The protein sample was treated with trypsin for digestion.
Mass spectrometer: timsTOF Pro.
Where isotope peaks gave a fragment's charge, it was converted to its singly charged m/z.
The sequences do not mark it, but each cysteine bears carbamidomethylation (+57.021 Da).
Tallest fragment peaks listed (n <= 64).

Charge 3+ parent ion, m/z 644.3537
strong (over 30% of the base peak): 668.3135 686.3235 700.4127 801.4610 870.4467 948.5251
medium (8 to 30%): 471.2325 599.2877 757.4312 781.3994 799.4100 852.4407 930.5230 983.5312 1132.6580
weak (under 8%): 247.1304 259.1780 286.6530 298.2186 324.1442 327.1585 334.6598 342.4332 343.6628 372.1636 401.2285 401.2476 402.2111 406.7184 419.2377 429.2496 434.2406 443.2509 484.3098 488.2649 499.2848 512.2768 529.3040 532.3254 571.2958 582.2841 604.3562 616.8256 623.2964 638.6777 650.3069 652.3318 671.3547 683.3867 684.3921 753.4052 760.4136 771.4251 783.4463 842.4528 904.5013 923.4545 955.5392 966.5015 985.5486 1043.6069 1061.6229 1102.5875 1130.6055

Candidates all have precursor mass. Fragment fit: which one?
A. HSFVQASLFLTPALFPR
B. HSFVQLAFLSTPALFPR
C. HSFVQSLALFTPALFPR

Option C. Matched b and y ions by option: 11 for A, 9 for B and 17 for C.

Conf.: 0.99
Explained peaks: {"y3": 419.2377, "y4": 532.3254, "y6": 700.4127, "y7": 801.4610, "y7^2": 401.2285, "y8": 948.5251, "y9": 1061.6229, "y10": 1132.6580, "b3": 372.1636, "b4": 471.2325, "b5": 599.2877, "b6": 686.3235, "b6^2": 343.6628, "b7": 799.4100, "b8": 870.4467, "b9": 983.5312, "b10": 1130.6055, "y3-NH3": 402.2111, "y6-NH3": 683.3867, "y7-H2O": 783.4463, "y8-H2O": 930.5230, "y9-H2O": 1043.6069, "b6-H2O": 668.3135, "b6-H2O^2": 334.6598, "b7-H2O": 781.3994, "b8-H2O": 852.4407, "b9-NH3": 966.5015, "a5": 571.2958, "a8": 842.4528, "a9": 955.5392, "prec-NH3^3": 638.6777, "int PALF": 429.2496}